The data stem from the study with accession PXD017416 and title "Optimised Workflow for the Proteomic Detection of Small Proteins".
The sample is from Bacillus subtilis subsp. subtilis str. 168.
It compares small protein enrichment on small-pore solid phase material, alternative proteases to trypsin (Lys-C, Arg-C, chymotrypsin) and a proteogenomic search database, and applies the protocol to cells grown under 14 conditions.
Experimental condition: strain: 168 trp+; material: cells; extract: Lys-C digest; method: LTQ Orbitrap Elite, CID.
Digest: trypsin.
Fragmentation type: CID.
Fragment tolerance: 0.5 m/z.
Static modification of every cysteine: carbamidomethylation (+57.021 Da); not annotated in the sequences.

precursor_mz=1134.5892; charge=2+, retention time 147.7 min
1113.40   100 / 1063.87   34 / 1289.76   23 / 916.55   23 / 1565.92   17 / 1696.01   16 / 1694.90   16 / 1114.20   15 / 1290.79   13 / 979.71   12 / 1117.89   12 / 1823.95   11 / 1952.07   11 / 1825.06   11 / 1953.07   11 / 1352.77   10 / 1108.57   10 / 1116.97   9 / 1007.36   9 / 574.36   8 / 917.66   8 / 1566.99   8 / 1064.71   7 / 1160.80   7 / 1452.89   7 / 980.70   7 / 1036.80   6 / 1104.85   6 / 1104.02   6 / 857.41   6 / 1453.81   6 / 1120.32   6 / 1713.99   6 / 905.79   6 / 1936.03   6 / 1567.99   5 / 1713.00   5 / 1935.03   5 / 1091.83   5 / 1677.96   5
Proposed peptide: [+43.0058]-VIGTAAGFRPFEYLEEQIGK [strong, 85%]
PTMs: carbamylation on the N-terminus
Chemical formula: C104H158N26O31
Calculated mass: 2267.1586 Da
Precursor error: +2.3 ppm
Intensity explained: 62%
Cleavages seen: 11 of 19
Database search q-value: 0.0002
From protein: Putative phosphatase YhcW (yhcW, P54607)
Position in protein: 43-62
Taxon: Bacillus subtilis
Stretches of unproven order: G3-A6, G7-R9, P10-F11, I18-K20
Ions assigned: 574.36 [y5]; 916.55 [b9]; 917.66 [b9 isotope]; 979.71 [y8]; 980.70 [y8 isotope]; 1007.36 [y18(2+)]; 1063.87 [y19(2+)]; 1108.57 [y9]; 1160.80 [b11]; 1289.76 [b12]; 1290.79 [b12 isotope]; 1352.77 [y11]; 1452.89 [b13]; 1453.81 [b13 isotope]; 1565.92 [b14]; 1566.99 [b14 isotope]; 1677.96 [b15-17]; 1694.90 [b15]; 1696.01 [b15 isotope]; 1713.00 [y14]; 1713.99 [y14 isotope]; 1823.95 [b16]; 1825.06 [b16 isotope]; 1935.03 [b17-17]; 1936.03 [b17-17 isotope]; 1952.07 [b17]; 1953.07 [b17 isotope]